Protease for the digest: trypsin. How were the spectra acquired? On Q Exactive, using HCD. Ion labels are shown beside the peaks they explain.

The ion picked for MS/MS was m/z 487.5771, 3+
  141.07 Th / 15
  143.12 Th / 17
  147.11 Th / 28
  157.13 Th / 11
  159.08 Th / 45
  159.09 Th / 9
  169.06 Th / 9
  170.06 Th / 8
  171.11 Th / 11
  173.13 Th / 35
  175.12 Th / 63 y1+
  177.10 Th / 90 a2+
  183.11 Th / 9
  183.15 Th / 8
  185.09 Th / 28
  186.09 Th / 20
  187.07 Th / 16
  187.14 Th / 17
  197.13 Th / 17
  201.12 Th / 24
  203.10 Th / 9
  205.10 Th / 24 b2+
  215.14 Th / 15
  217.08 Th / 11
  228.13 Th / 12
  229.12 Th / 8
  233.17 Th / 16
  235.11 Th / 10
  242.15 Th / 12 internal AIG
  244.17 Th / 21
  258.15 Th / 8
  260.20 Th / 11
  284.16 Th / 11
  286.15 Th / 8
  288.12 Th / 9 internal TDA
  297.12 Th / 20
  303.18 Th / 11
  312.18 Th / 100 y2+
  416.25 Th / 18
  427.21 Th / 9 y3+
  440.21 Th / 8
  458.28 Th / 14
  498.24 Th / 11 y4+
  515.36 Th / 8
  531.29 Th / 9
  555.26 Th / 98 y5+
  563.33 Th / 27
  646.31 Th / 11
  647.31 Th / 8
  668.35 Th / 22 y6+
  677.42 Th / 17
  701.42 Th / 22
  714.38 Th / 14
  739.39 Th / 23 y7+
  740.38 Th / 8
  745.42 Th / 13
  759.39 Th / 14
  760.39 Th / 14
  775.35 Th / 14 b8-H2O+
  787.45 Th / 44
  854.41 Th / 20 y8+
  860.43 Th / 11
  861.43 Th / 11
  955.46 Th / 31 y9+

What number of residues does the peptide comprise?
It has 14 residues.

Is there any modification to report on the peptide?
No modification to report.

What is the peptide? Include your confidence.
GFTTVTDAIGADHR - 99%